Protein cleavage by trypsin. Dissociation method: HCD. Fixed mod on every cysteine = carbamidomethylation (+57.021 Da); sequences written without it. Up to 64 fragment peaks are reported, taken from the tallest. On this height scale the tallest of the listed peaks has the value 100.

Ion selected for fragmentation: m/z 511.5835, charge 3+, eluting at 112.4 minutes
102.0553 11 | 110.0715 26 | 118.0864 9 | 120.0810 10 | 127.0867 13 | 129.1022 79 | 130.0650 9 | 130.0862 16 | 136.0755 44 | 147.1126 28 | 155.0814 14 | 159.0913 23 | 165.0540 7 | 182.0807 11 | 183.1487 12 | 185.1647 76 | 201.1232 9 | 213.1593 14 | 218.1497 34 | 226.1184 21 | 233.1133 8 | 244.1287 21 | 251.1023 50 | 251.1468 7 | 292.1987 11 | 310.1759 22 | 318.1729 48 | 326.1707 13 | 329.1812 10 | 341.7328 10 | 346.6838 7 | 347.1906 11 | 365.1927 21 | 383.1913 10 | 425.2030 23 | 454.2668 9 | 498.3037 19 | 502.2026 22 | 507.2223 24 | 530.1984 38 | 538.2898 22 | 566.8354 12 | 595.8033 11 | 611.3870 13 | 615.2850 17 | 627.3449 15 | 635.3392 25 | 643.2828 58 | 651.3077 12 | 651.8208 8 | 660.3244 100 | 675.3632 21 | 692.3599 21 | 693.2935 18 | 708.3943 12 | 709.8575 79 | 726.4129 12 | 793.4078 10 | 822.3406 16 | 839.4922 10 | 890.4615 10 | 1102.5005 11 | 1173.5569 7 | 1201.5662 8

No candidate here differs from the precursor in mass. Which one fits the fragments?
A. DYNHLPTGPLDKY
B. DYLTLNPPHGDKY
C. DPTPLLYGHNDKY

Option: A; peptide: DYNHLPTGPLDKY.

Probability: 0.99
Peak identities: 182.0807 [y(1)], 310.1759 [y(2)], 425.2030 [y(3)], 538.2898 [y(4)], 635.3392 [y(5)], 318.1729 [y(5)²⁺], 692.3599 [y(6)], 346.6838 [y(6)²⁺], 793.4078 [y(7)], 890.4615 [y(8)], 530.1984 [b(4)], 643.2828 [b(5)], 251.1023 [a(2)], 502.2026 [a(4)], 615.2850 [a(5)], 326.1707 [PLD internal], 365.1927 [NHL internal], 383.1913 [GPLD internal], 454.2668 [PLDK internal], 110.0715 [immonium H], 136.0755 [immonium Y]